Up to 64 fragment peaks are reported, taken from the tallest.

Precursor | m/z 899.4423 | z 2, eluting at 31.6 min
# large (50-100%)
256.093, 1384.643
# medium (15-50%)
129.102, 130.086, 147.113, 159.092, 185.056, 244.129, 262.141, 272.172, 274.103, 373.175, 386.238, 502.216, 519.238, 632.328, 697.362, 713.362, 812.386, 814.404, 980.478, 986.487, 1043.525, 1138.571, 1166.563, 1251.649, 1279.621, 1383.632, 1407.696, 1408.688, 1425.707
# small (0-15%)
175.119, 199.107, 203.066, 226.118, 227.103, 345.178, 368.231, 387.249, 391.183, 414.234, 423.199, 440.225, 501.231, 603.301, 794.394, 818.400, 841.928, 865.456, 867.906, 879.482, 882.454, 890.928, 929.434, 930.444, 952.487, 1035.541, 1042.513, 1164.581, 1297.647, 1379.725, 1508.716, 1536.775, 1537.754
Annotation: [(147.113, "y_1 +K"), (262.141, "y_2 +D"), (391.183, "y_3 +E"), (519.238, "y_4 +Q"), (632.328, "y_5 +L"), (818.400, "y_6 +W"), (986.487, "y_8 +PA"), (1425.707, "y_12"), (713.362, "y_12^2"), (841.928, "y_15^2 +SAV"), (203.066, "b_2 +DS"), (274.103, "b_3 +A"), (373.175, "b_4 +V"), (697.362, "b_7 +PAR"), (812.386, "b_8 +D"), (980.478, "b_10 +PA"), (1166.563, "b_11 +W"), (1279.621, "b_12 +L"), (1407.696, "b_13 +Q"), (1536.775, "b_14 +E"), (129.102, "y_1-18"), (130.086, "y_1-17"), (244.129, "y_2-18"), (501.231, "y_4-18"), (502.216, "y_4-17"), (1408.688, "y_12-17"), (185.056, "b_2-18"), (256.093, "b_3-18"), (794.394, "b_8-18"), (345.178, "a_4"), (952.487, "a_10"), (1251.649, "a_12"), (890.928, "precursor-17^2"), (440.225, "internal PARD"), (159.092, "W immonium")]
Proposed peptide: DSAVPARDPAWLQEDK [confident]
Modifications: none | Error: +0.4 ppm | Matched intensity: 67% | Bond coverage: 12 of 15 | Precursor neutral mass: 1796.870 Da | Residues whose order the peaks leave open: P5-R7, P9-A10

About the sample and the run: Sample conditions: run type: standard. Fragmentation = HCD. Sample: chemically synthesised peptides.